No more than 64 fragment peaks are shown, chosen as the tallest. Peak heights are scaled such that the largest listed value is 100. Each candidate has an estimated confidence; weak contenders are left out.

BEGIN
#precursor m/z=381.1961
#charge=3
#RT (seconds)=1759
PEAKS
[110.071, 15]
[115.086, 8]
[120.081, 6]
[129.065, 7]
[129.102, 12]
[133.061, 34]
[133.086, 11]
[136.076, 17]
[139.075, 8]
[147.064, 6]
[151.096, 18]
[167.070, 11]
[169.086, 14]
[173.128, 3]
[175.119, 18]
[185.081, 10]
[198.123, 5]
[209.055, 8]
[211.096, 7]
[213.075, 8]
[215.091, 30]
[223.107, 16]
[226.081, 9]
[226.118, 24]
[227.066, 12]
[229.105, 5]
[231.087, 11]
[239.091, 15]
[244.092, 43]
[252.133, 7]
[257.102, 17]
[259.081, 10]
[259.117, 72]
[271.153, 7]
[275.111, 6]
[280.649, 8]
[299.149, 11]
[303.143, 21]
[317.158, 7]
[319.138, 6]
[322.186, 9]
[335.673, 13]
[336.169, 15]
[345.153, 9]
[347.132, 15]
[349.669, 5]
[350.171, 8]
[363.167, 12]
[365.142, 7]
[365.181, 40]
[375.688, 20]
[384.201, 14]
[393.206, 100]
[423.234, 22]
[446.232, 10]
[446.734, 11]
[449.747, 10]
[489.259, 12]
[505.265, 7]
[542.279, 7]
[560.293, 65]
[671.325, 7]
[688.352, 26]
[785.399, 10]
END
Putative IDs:
* DQLPQHTFR (0.99)
Modifications: none
Theoretical neutral mass: 1140.5676 Da
Precursor error: -1.0 ppm
Share of listed intensity explained: 44%
Bonds covered: 7 of 8
Precursor neutral mass: 1140.566 Da
Ion assignments:
imm. H: 110.071
imm. F: 120.081
y1: 175.119
int. PQ-CO: 198.123
b2-H2O: 226.081
int. PQ: 226.118
b2-NH3: 227.066
b2: 244.092
y4++: 280.649
y2: 322.186
y5-H2O++: 335.673
y5-NH3++: 336.169
y6-H2O++: 384.201
y6++: 393.206
y3: 423.234
y7++: 449.747
y8-NH3++: 505.265
y4-H2O: 542.279
y4: 560.293
y5-NH3: 671.325
y5: 688.352
y6: 785.399

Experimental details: The sample analysed here came from Homo sapiens. Fragmentation: HCD.